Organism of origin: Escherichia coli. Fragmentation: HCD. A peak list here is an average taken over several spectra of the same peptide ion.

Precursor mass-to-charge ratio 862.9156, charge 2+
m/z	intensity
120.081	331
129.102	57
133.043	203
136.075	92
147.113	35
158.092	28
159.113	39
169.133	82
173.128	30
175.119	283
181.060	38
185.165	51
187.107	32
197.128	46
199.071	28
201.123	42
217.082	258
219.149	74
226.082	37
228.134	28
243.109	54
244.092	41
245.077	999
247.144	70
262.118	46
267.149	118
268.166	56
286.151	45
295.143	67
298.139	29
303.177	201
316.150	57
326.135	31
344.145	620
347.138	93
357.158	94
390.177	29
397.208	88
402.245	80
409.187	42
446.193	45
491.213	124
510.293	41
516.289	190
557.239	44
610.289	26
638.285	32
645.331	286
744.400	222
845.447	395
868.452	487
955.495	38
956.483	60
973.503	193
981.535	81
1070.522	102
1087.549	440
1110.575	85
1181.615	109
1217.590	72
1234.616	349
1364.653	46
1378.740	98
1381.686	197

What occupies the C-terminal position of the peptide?
Arginine (R).

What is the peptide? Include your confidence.
DEVFFNQTVENVQR
P(correct): 0.99
Other candidates: none in contention

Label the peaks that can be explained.
245.077: b2
344.145: b3
1087.549: y9
845.447: y7
1234.616: y10
120.081: imm F
645.331: y5
175.119: y1
217.082: a2
744.400: y6
303.177: y2
1381.686: y11
973.503: y8
516.289: y4
491.213: b4
267.149: int FF-CO
1070.522: y9-NH3
402.245: y3
219.149: int VF-CO
1217.590: y10-NH3
247.144: int VF
295.143: int FF
956.483: y8-NH3
316.150: a3
243.109: int NQ
262.118: int FN
1364.653: y11-NH3
286.151: y2-NH3
201.123: int TV
409.187: int FFN
244.092: int EN
955.495: y8-H2O
226.082: int EN-H2O
638.285: b5
326.135: b3-H2O
173.128: int TV-CO
390.177: int FNQ
228.134: int VQ
158.092: y1-NH3
610.289: a5

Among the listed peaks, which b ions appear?
b2, b3, b4 and b5.

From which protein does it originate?
HTH-type transcriptional regulator RutR (rutR, P0ACU2), residues 190 to 203.